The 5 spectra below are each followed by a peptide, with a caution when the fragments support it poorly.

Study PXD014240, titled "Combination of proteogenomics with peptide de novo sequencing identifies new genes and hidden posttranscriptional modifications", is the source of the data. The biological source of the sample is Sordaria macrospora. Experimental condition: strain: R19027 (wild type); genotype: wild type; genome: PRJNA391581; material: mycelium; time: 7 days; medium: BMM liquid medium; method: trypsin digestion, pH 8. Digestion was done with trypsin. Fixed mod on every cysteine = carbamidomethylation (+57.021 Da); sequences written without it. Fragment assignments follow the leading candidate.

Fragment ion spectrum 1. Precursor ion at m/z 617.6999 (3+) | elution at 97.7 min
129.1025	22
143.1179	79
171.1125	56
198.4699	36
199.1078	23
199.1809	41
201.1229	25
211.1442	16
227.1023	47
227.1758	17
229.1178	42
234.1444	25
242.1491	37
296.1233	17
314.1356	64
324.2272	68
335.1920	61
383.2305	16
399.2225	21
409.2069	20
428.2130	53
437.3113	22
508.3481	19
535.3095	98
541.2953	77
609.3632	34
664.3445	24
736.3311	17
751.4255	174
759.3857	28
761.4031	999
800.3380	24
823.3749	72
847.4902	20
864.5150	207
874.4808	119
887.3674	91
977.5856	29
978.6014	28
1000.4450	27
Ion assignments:
234.1444	y2 +SK
335.1920	y3 +T
535.3095	y5 +SI
664.3445	y6 +E
761.4031	y7 +P
874.4808	y8 +I
229.1178	b2 +LD
541.2953	b5 +LQA
751.4255	b7 +PL
864.5150	b8 +I
977.5856	b9 +I
129.1025	y1-H2O
847.4902	b8-NH3
201.1229	a2
199.1078	internal-PE-CO
199.1809	internal-LI-CO
211.1442	internal-PL
227.1023	internal-PE
227.1758	internal-LI
242.1491	internal-LQ
296.1233	internal-PES-H2O
314.1356	internal-PES
324.2272	internal-PLI
428.2130	internal-DLQA
437.3113	internal-PLII
ID: LDLQAPLIIIPESITSK
Match probability: 99%
Chemical formula: C85H147N19O26
Mass error: +0.8 ppm
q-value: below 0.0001

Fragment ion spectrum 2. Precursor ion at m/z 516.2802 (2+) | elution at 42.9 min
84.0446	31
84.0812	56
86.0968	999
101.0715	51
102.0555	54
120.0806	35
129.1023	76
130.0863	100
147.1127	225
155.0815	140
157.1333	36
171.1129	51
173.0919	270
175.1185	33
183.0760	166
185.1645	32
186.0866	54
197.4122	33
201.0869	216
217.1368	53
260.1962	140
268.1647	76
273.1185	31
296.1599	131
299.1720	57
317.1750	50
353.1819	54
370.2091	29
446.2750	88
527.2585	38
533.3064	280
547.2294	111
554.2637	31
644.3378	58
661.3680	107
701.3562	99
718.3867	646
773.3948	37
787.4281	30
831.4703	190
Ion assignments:
147.1127	y1 +K
260.1962	y2 +L
446.2750	y3 +W
533.3064	y4 +S
661.3680	y5 +Q
718.3867	y6 +G
831.4703	y7 +L
201.0869	b2 +EA
129.1023	y1-H2O
130.0863	y1-NH3
644.3378	y5-NH3
701.3562	y6-NH3
183.0760	b2-H2O
296.1599	b3-H2O
353.1819	b4-H2O
102.0555	a1
173.0919	a2
171.1129	internal-LG
186.0866	internal-GQ
273.1185	internal-GQS
299.1720	internal-LGQ
370.2091	internal-ALGQ
84.0446	imm. E-H2O
84.0812	imm. K-NH3
86.0968	imm. L/I
101.0715	imm. Q
ID: EALGQSWLK
Match probability: 99%
Chemical formula: C47H74N12O14
Mass error: +1.1 ppm
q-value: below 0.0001

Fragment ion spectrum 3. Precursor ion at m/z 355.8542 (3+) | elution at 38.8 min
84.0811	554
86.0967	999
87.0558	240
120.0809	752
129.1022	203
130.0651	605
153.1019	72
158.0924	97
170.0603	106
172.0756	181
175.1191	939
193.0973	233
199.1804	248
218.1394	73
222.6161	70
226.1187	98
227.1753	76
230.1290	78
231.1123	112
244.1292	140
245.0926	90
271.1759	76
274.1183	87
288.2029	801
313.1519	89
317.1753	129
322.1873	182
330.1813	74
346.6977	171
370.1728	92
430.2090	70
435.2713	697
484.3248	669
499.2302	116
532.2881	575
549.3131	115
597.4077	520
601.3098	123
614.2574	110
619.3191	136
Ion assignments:
175.1191	y1 +R
288.2029	y2 +L
435.2713	y3 +F
218.1394	y3++
549.3131	y4 +N
244.1292	b2 +KD
430.2090	b3 +W
158.0924	y1-NH3
271.1759	y2-NH3
532.2881	y4-NH3
619.3191	y5-NH3
226.1187	b2-H2O
499.2302	b4-H2O
614.2574	b5-NH3
274.1183	internal-WS
84.0811	imm. K-NH3
86.0967	imm. L/I
87.0558	imm. N
120.0809	imm. F
ID: KDWSNFLR
Match probability: 99%
Chemical formula: C49H72N14O13
Mass error: +0.4 ppm
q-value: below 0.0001

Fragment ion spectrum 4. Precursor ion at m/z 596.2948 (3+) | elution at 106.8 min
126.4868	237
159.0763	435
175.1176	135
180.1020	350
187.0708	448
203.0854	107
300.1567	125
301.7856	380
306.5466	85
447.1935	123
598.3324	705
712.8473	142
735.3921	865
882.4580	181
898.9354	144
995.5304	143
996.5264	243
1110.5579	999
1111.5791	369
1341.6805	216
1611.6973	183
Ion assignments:
175.1176	y1 +R
598.3324	y4 +YFI
735.3921	y5 +H
882.4580	y6 +F
995.5304	y7 +L
1110.5579	y8 +D
187.0708	b2 +DA
300.1567	b3 +L
447.1935	b4 +M[+15.9949]
159.0763	a2
ID: DALM[+15.9949]MVDLFHYFIR
Match probability: 80%
Could also be: DALMM[+15.9949]VDLFHYFIR [15%]

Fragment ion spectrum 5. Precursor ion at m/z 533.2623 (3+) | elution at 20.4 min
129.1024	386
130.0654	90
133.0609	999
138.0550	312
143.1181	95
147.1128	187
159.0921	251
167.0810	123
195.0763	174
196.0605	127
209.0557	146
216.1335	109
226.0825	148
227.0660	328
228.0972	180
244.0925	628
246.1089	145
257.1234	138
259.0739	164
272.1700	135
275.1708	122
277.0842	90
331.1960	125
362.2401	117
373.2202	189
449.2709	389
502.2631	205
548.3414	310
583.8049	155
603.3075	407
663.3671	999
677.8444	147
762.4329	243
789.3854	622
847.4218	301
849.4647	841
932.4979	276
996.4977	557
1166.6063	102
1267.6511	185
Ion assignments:
147.1128	y1 +K
362.2401	y3 +SK
449.2709	y4 +S
548.3414	y5 +V
663.3671	y6 +D
762.4329	y7 +V
849.4647	y8 +S
996.4977	y9 +M[+15.9949]
1166.6063	y11 +GL
583.8049	y11++
1267.6511	y12 +T
677.8444	y13++ +S
244.0925	b2 +DQ
129.1024	y1-H2O
216.1335	y4-H2O++
932.4979	y9-CH4SO
226.0825	b2-H2O
227.0660	b2-NH3
228.0972	internal-STG-H2O
246.1089	internal-STG
ID: DQSTGLM[+15.9949]SVDVSSKK
Match probability: 99%
Chemical formula: C64H112N18O27S
Mass error: -0.9 ppm
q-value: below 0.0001